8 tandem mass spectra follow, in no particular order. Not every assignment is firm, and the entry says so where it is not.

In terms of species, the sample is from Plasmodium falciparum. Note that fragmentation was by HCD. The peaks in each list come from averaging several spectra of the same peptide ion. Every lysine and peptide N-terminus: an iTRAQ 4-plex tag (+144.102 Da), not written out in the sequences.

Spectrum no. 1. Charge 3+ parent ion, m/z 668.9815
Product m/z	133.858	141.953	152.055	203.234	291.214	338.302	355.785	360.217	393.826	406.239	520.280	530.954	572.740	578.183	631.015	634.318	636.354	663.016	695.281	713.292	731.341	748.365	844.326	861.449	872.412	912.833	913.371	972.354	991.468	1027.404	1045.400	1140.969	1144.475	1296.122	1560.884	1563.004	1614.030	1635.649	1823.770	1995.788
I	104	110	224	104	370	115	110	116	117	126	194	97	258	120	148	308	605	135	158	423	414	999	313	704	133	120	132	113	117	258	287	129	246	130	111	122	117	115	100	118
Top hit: NTS[Phospho]SVMSNVINNNDK, probability 65%; else NT[Phospho]SSVMSNVINNNDK, probability 25%; else NTSS[Phospho]VMSNVINNNDK, probability 5%
Ions assigned (first sequence): 291.214: y1, 406.239: y2, 520.280: y3, 634.318: y4, 695.281: b5-H2O, 713.292: b5, 731.341: y5-NH3, 748.365: y5, 844.326: b6, 861.449: y6, 1027.404: b8-H2O, 1045.400: b8, 1144.475: b9

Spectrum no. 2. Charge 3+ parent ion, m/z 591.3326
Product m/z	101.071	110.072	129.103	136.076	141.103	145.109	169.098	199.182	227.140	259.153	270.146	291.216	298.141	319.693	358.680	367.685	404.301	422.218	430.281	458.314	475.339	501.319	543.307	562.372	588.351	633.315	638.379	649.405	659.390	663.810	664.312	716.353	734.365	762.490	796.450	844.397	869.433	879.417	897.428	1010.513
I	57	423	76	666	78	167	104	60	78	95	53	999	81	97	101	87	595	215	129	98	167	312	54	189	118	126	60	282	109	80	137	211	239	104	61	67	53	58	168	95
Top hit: NYPNTYLLSSAIK, probability 99%
Ions assigned: 136.076: imm Y, 145.109: whole tag, 259.153: b1, 291.216: y1, 404.301: y2, 422.218: b2, 458.314: y3-NH3, 475.339: y3, 562.372: y4, 633.315: b4, 649.405: y5, 716.353: b5-H2O, 734.365: b5, 762.490: y6, 869.433: a6, 879.417: b6-H2O, 897.428: b6, 1010.513: b7

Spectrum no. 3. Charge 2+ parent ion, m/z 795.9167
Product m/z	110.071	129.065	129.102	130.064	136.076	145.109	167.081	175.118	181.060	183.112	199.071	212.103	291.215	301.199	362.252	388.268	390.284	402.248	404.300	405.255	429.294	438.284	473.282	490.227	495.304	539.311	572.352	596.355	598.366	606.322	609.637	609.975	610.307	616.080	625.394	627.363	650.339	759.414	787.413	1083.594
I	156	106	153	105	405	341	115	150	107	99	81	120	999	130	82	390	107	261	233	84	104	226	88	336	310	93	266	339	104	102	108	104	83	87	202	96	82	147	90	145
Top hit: MMTPNLYTGFK, probability 99%
Ions assigned: 136.076: imm Y, 145.109: whole tag, 212.103: int(PN), 291.215: y1, 438.284: y2, 490.227: b3-H2O, 495.304: y3, 596.355: y4, 759.414: y5, 1083.594: y8

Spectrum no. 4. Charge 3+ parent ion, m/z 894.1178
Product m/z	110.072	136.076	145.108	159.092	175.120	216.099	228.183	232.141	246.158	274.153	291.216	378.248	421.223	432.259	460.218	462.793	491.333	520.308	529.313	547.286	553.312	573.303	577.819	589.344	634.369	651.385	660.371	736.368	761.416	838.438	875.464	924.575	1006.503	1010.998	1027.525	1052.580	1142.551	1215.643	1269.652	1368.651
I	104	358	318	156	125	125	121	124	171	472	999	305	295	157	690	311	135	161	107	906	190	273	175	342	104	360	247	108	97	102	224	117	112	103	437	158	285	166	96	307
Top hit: SSLDITNMYELDDDKVFDK, probability 99%
Ions assigned: 136.076: imm Y, 145.108: whole tag, 216.099: int(TN), 232.141: b1, 291.216: y1, 432.259: b3, 460.218: int(ITNM), 462.793: y5(2+), 520.308: y6(2+), 547.286: b4, 553.312: y3, 577.819: y7(2+), 634.369: y4-H2O, 660.371: b5, 761.416: b6, 875.464: b7, 924.575: y5, 1006.503: b8, 1010.998: y14(2+), 1269.652: y8

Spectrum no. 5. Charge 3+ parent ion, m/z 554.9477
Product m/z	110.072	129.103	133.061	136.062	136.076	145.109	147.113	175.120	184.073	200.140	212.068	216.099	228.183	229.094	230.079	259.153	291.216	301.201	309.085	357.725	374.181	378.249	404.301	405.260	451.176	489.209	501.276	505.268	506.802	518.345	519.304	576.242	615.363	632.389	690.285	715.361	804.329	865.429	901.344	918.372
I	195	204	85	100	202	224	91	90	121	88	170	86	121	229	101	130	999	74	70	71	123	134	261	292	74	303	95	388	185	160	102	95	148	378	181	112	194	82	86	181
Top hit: NDDSNNNINNIK, probability 99%
Ions assigned: 145.109: whole tag, 229.094: int(NN), 259.153: b1, 291.216: y1, 374.181: b2, 404.301: y2, 489.209: b3, 518.345: y3, 576.242: b4, 615.363: y4-NH3, 632.389: y4, 690.285: b5, 804.329: b6, 901.344: b7-NH3, 918.372: b7

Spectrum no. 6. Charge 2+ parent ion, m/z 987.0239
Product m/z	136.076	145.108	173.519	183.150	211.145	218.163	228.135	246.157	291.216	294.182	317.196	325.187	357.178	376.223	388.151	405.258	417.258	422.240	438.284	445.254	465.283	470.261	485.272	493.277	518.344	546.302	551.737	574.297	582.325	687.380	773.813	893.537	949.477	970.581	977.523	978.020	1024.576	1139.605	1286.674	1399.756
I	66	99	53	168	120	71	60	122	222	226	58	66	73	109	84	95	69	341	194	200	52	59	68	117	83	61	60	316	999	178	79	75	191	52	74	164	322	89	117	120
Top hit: TAQELFDMGRLEFK, probability 99%
Ions assigned: 145.108: whole tag, 218.163: a1, 246.157: b1, 291.216: y1, 317.196: b2, 417.258: a3, 438.284: y2, 445.254: b3, 546.302: a4, 574.297: b4, 687.380: b5, 893.537: y6, 949.477: b7, 978.020: precursor-H2O(2+), 1024.576: y7, 1139.605: y8, 1286.674: y9, 1399.756: y10

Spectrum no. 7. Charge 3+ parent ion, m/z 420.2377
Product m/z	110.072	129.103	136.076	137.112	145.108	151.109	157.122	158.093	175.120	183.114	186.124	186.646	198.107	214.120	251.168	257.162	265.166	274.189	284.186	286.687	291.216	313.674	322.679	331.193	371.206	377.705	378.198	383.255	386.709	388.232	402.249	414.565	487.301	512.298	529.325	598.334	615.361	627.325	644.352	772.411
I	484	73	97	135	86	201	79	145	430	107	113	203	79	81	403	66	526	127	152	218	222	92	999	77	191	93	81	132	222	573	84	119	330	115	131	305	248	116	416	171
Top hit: RVEDQVNVR, probability 99%
Ions assigned: 145.108: whole tag, 151.109: b1(2+), 158.093: y1-NH3, 175.120: y1, 186.124: int(VN-CO), 214.120: int(VN), 257.162: y2-NH3, 265.166: b3(2+), 274.189: y2, 313.674: b4-H2O(2+), 322.679: b4(2+), 371.206: y3-NH3, 377.705: b5-H2O(2+), 378.198: b5-NH3(2+), 383.255: b2-NH3, 386.709: b5(2+), 388.232: y3, 414.565: precursor-NH3(3+), 487.301: y4, 512.298: b3-NH3, 529.325: b3, 598.334: y5-NH3, 615.361: y5, 627.325: b4-NH3, 644.352: b4, 772.411: b5

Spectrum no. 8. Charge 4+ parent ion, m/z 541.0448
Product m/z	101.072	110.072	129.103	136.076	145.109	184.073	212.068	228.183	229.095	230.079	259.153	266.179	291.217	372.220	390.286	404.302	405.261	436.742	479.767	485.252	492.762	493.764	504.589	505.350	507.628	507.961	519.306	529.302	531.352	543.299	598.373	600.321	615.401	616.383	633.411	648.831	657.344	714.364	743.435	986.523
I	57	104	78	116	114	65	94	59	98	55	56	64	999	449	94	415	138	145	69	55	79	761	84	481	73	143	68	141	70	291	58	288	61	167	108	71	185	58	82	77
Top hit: NKPDENVNNNTQTLK, probability 99%
Ions assigned: 101.072: imm Q, 145.109: whole tag, 229.095: int(NN), 259.153: b1, 266.179: b2(2+), 291.217: y1, 372.220: b4(2+), 404.302: y2, 436.742: b5(2+), 485.252: b6-NH3(2+), 493.764: b6(2+), 505.350: y3, 531.352: b2, 543.299: b7(2+), 600.321: b8(2+), 615.401: y4-H2O, 616.383: y4-NH3, 633.411: y4, 648.831: b9-NH3(2+), 657.344: b9(2+), 714.364: b10(2+), 743.435: b4, 986.523: b6